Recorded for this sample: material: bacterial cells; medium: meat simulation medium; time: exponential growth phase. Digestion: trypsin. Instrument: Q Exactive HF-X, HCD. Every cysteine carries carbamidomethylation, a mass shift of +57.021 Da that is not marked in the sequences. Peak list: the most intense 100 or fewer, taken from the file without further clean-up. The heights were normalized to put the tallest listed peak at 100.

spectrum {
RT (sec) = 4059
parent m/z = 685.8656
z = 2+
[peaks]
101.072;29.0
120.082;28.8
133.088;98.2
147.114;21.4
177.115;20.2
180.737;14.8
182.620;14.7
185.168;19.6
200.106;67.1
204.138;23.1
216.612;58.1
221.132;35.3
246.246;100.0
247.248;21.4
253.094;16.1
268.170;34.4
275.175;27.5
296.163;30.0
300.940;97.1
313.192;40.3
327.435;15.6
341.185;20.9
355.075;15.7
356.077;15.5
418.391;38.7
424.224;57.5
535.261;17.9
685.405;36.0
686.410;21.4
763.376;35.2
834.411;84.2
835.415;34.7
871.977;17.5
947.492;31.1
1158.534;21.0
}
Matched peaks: 101.072: imm. Q, 147.114: y1, 204.138: y2, 268.170: a3, 275.175: y3, 296.163: b3, 313.192: internal LAQ, 424.224: b4, 535.261: y5, 763.376: y7, 834.411: y8, 835.415: y8 13C, 947.492: y9
Candidate: (-17.03)-QLAQIADLMEAGK - 0.99
Modified residues: cyclisation to pyroglutamate on the N-terminus
Protein: NADPH:quinone reductase (CKN69_06035, A0A2R8A2Q5)
Organism: Carnobacterium divergens
Observed mass: 1369.717 Da
Order taken from the database: Q1-A3, D7-L8, M9-E10